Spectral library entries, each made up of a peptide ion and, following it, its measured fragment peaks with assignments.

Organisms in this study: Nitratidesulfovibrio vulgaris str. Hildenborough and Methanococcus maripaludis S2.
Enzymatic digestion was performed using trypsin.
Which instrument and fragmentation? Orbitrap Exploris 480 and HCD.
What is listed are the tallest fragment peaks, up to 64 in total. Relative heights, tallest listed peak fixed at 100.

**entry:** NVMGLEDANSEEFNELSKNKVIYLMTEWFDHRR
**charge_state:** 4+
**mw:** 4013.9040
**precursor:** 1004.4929
m/z, I(rel) %, Annotation
104.053, 13, imm(M)
120.081, 9, imm(F)
129.103, 14, 
136.076, 7, imm(Y)
141.103, 8, 
143.118, 8, internal GL-CO
159.093, 6, imm(W)
169.098, 11, 
171.113, 6, internal GL
175.120, 12, y1
186.125, 100, a2
189.070, 7, internal MG
199.145, 7, 
214.120, 56, b2
219.113, 6, 
234.645, 6, y3²⁺
302.154, 6, internal MGL
345.161, 14, b3
402.181, 13, b4
468.282, 22, y3
777.371, 8, y11²⁺
833.918, 7, y12²⁺
914.461, 9, 
933.492, 6, 
939.492, 16, 
940.481, 8, 
947.471, 7, 
951.466, 10, 
951.713, 7, 
995.514, 10, 
995.823, 9, 
1024.516, 9, y24³⁺
1038.536, 8, 
1055.541, 10, 
1055.798, 12, 
1056.841, 7, 
1057.483, 7, 
1062.227, 7, 
1062.538, 18, y25³⁺
1068.559, 6, y16²⁺
1080.548, 8, 
1086.211, 15, y26³⁺
1112.085, 10, y17²⁺
1124.549, 28, y27³⁺
1155.885, 6, 
1161.563, 8, 
1161.891, 20, 
1167.565, 32, y28³⁺
1168.583, 26, 
1169.143, 9, 
1199.593, 9, 
1205.250, 10, y29³⁺
1218.593, 24, 
1224.262, 35, y30³⁺
1236.123, 6, 
1262.274, 16, 
1267.943, 34, y31³⁺
1290.202, 8, 
1290.666, 13, 
1363.701, 6, y21²⁺
1364.207, 11, y21²⁺+i
1428.226, 7, y22²⁺
1536.765, 8, 
1593.788, 7, 
Estimated confidence: confident, 99%

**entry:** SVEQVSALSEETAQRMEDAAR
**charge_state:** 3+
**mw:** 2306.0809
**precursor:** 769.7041
m/z, I(rel) %, Annotation
110.072, 3, 
120.081, 5, 
129.103, 9, 
159.093, 3, 
159.113, 33, a2
175.120, 5, y1
187.109, 19, b2
226.120, 4, 
240.099, 8, internal EQ-H2O
244.130, 6, 
258.110, 11, internal EQ
316.153, 6, b3
317.195, 12, y3
333.182, 4, 
357.178, 3, internal VEQ
389.132, 3, 
426.199, 3, b4-H2O
444.211, 8, b4
488.202, 5, 
518.271, 7, 
543.279, 4, b5
574.780, 4, y10²⁺
631.356, 4, 
639.302, 4, y11²⁺
648.874, 9, 
658.653, 3, 
703.823, 5, y12²⁺
718.388, 14, 
746.425, 7, 
747.335, 23, y13²⁺
803.476, 4, 
803.882, 21, y14²⁺
831.477, 9, 
832.477, 10, 
833.462, 3, 
839.401, 22, y15²⁺
873.911, 3, 
882.918, 100, y16²⁺
902.510, 7, 
903.513, 10, 
932.453, 45, y17²⁺
987.527, 4, 
987.969, 6, y18-NH3²⁺
996.481, 22, y18²⁺
1030.606, 3, 
1031.563, 5, 
1032.556, 8, 
1043.488, 4, 
1052.005, 5, y19-H2O²⁺
1052.490, 5, y19-NH3²⁺
1061.006, 30, y19²⁺
1061.974, 5, 
1100.618, 3, 
1101.628, 5, 
1102.612, 4, 
1146.113, 6, 
1146.596, 9, 
1147.582, 12, 
1195.646, 5, 
1245.182, 3, 
1294.655, 5, 
1295.699, 3, 
1296.739, 6, 
1448.633, 3, 
Estimated confidence: confident, 99%

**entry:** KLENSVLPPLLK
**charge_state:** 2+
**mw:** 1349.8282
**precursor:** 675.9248
m/z, I(rel) %, Annotation
104.053, 8, 
110.072, 8, 
120.081, 25, 
129.103, 89, y1-H2O
130.086, 14, y1-NH3
136.076, 9, 
147.113, 32, y1
157.134, 8, 
173.129, 10, 
183.149, 9, internal LP-CO
186.124, 6, 
197.166, 7, 
200.140, 38, 
201.124, 10, 
203.122, 15, 
211.144, 8, internal LP
215.141, 6, 
228.135, 14, 
240.136, 6, 
242.187, 11, b2
260.197, 24, y2
275.173, 8, 
308.199, 10, internal LPP
357.177, 6, internal LEN
371.229, 10, b3
421.283, 11, internal LPPL
441.259, 18, b8²⁺
456.243, 6, 
470.335, 13, y4
489.788, 7, b9²⁺
549.380, 8, 
567.388, 100, y5
626.334, 6, 
666.926, 7, precursor-H2O²⁺
667.415, 14, precursor-NH3²⁺
671.378, 13, b6
680.474, 20, y6
683.349, 19, 
756.472, 6, 
766.449, 7, b7-H2O
767.431, 10, b7-NH3
776.439, 7, 
779.553, 7, 
784.457, 61, b7
784.919, 11, 
796.433, 10, 
834.460, 6, 
866.575, 14, y8
881.508, 7, b8
893.508, 7, 
898.982, 8, 
943.504, 12, 
948.490, 6, 
980.620, 17, y9
1007.537, 6, 
1014.544, 11, 
1019.544, 7, 
1063.650, 6, a10
1091.649, 28, b10
1109.660, 31, y10
1120.620, 9, 
1204.737, 11, b11
1222.747, 16, y11
1293.729, 6, 
Estimated confidence: confident, 99%